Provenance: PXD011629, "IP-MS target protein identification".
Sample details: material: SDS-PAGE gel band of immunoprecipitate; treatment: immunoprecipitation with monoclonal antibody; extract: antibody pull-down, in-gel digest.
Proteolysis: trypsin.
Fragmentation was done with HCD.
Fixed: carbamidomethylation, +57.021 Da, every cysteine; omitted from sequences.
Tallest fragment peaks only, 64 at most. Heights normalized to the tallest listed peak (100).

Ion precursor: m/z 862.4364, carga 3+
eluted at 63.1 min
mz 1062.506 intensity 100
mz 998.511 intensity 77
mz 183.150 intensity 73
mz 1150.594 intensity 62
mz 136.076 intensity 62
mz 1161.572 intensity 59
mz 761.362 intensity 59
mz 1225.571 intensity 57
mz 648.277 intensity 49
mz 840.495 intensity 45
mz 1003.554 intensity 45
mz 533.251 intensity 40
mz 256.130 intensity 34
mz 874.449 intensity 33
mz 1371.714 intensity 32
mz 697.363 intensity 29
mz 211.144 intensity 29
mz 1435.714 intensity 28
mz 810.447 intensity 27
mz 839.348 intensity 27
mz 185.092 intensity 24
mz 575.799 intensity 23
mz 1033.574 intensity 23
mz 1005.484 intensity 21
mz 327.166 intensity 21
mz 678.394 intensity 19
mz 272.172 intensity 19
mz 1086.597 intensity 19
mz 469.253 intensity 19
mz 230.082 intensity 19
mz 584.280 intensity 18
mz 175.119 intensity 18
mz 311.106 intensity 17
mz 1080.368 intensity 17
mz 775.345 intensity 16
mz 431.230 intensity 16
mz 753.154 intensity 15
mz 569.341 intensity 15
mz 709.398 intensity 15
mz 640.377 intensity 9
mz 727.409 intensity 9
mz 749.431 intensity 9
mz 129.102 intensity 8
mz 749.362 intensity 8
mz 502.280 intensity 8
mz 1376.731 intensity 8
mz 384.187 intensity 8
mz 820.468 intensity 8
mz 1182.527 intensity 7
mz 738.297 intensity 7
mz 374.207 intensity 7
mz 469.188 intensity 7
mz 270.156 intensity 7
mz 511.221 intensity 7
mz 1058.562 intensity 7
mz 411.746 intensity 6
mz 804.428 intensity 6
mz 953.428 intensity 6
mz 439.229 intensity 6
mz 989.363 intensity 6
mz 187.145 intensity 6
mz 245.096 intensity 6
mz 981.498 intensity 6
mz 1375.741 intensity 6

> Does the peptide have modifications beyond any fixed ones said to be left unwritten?
Yes, the peptide carries oxidation on M10 and oxidation on M20.

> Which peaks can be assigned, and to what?
y1+ +R at 175.119; y2+ +P at 272.172; y4+ +NM(ox) at 533.251; y5+ +D at 648.277; y6+ +L at 761.362; y7+ +L at 874.449; y8+ +M at 1005.484; y9+ +G at 1062.506; y10+ +Y at 1225.571; y12+ +PL at 1435.714; b5+ at 569.341; b6+ +A at 640.377; b7+ +S at 727.409; b8+ +L at 840.495; b9+ +Y at 1003.554; b9++ at 502.280; b10+ +M(ox) at 1150.594; b10++ at 575.799; y4-CH4SO+ at 469.253; y5-CH4SO+ at 584.280; y6-CH4SO+ at 697.363; y7-CH4SO+ at 810.447; y9-CH4SO+ at 998.511; y10-CH4SO+ at 1161.572; y12-CH4SO+ at 1371.714; b4-NH3+ at 439.229; b7-H2O+ at 709.398; b8-H2O++ at 411.746; b10-CH4SO+ at 1086.597; PL-CO internal at 183.150; PL internal at 211.144; M(ox)P internal at 245.096; YM(ox) internal at 311.106; PLY internal at 374.207; PLYG internal at 431.230; SLYM(ox) internal at 511.221; Y immonium at 136.076

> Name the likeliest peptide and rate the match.
KQAQIASLYM(ox)PLYGMLLDNM(ox)PR (confidence 99%)

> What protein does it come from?
Dedicator of cytokinesis protein 10 (DOCK10, Q96BY6, Homo sapiens), residues 1197 to 1218.

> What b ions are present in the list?
b5, b6, b7, b8, b9 and b10.